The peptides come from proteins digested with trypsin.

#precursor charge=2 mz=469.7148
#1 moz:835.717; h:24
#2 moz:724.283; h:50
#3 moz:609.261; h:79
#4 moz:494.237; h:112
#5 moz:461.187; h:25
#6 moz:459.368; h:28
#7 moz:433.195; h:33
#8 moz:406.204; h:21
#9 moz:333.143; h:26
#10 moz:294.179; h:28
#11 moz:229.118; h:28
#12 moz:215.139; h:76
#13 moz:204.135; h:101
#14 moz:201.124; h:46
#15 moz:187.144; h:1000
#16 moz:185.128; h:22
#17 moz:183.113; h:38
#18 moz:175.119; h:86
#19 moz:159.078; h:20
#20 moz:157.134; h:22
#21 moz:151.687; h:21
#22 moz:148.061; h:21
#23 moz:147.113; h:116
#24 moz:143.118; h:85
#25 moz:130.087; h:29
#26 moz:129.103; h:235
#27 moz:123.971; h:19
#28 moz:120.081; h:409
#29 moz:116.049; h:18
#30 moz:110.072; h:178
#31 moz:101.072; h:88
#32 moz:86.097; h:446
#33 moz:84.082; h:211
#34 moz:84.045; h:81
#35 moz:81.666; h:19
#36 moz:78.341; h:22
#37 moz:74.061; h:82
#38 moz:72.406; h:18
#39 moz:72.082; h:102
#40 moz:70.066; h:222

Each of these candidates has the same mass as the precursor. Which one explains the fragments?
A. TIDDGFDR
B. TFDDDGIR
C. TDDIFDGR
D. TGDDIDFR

Candidate A: TIDDGFDR. b and y ions matched to peaks: 5 for A, 1 for B, 2 for C and 2 for D.

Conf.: 0.95
Peaks accounted for:
74.061,a1
86.097,Imm-L/I
120.081,Imm-F
175.119,y1
187.144,a2
201.124,internal-ID-CO
215.139,b2
229.118,internal-ID
494.237,y4
609.261,y5
724.283,y6